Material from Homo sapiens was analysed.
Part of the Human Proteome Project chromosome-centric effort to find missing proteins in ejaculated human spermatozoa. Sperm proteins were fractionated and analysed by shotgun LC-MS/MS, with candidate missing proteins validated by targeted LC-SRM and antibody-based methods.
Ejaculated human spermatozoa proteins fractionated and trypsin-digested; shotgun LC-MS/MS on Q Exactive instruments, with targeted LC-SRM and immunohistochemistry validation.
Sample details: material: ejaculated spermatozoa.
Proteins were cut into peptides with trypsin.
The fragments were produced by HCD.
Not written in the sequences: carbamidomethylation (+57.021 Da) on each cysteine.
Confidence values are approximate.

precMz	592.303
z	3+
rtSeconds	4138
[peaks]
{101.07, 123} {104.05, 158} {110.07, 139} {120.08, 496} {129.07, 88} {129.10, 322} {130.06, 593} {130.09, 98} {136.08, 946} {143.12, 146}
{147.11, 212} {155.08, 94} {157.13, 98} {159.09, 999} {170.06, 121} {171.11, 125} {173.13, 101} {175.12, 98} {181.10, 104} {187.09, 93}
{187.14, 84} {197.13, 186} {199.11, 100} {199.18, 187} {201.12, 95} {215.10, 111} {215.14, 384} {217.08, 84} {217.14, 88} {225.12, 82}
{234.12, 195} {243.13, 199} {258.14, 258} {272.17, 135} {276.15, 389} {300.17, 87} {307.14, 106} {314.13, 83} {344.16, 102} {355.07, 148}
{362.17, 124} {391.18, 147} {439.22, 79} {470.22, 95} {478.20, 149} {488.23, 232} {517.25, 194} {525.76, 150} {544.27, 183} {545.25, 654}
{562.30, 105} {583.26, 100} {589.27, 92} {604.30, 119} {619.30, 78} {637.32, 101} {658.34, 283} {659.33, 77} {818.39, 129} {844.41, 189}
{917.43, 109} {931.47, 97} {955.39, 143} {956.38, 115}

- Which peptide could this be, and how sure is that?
  - EIVDPTYLWIGPN(+0.98)EK - 99%

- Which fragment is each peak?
  m/z 147.11: y1
m/z 276.15: y2
m/z 391.18: y3
m/z 488.23: y4
m/z 545.25: y5
m/z 658.34: y6
m/z 844.41: y7
m/z 243.13: b2
m/z 818.39: b7
m/z 931.47: b8
m/z 129.10: y1-H2O
m/z 130.09: y1-NH3
m/z 258.14: y2-H2O
m/z 470.22: y4-H2O
m/z 225.12: b2-H2O
m/z 439.22: b4-H2O
m/z 637.32: b6-H2O
m/z 215.14: a2
m/z 143.12: IG-CO internal
m/z 155.08: GP internal
m/z 171.11: IG internal
m/z 181.10: PT-H2O internal
m/z 199.11: PT internal
m/z 215.10: VD internal
m/z 272.17: LW-CO internal
m/z 300.17: LW internal
m/z 314.13: DPT internal
m/z 344.16: PTY-H2O internal
m/z 362.17: PTY internal
m/z 136.08: immonium Y
m/z 159.09: immonium W

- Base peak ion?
  m/z 159.09 is identified as immonium W, representing the immonium ion of tryptophan.

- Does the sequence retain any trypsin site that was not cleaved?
  No missed cleavages.